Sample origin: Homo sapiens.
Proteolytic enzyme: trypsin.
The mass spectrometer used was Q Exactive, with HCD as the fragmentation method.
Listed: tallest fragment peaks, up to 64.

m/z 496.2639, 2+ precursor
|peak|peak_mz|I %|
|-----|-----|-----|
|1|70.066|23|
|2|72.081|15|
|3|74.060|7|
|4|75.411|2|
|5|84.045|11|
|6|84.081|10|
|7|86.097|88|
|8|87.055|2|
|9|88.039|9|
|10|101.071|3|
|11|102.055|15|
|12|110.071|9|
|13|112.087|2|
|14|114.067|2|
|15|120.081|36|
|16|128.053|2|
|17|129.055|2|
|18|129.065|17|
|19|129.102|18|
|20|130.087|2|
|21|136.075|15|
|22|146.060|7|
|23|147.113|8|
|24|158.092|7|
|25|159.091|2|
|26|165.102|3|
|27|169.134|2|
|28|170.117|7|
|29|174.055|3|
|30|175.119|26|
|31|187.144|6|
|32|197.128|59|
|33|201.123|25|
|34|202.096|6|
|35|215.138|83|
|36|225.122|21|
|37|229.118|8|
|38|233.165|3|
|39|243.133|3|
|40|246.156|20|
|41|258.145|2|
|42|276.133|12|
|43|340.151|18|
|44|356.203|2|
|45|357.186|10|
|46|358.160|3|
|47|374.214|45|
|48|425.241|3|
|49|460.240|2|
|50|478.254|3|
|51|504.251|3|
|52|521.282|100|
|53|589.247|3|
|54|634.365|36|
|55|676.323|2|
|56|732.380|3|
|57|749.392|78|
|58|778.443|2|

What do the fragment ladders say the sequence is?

Converting the precursor at m/z 496.2639 (2+) to neutral mass gives 990.513 Da.

y ladder as read from the C-terminus, with water plus a proton (19.018) as the base:
y1 175.119: +156.101 = R
y2 246.156: +71.037 = A
y3 374.214: +128.058 = Q
y4 521.282: +147.068 = F
y5 634.365: +113.083 = L/I
y6 749.392: +115.027 = D
MH+ minus the last y ion: 242.13 = a gap that fits E + L/I, or K + N (order open)

b ions, from the N-terminus, starting at a proton (1.007):
b2 243.133: +242.126 = a gap that fits E + L/I, or K + N (order open)
b3 358.160: +115.027 = D

Sequence with mass gaps: (242.126 Da)DLFQAR. I and L are not distinguished.

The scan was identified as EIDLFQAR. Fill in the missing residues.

- EI: calculated 242.127, observed 242.126
The whole peptide comes to 990.513 Da, against 990.513 measured.

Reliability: 0.99
Assigned peaks: 175.119 -> y(1), 246.156 -> y(2), 374.214 -> y(3), 521.282 -> y(4), 634.365 -> y(5), 749.392 -> y(6), 243.133 -> b(2), 358.160 -> b(3), 158.092 -> y(1)-17, 356.203 -> y(3)-18, 357.186 -> y(3)-17, 504.251 -> y(4)-17, 225.122 -> b(2)-18, 340.151 -> b(3)-18, 102.055 -> a(1), 215.138 -> a(2), 201.123 -> internal-ID-28, 229.118 -> internal-ID, 276.133 -> internal-FQ, 84.045 -> Imm-E-18, 86.097 -> Imm-L/I, 88.039 -> Imm-D, 101.071 -> Imm-Q, 112.087 -> Imm-R-17, 120.081 -> Imm-F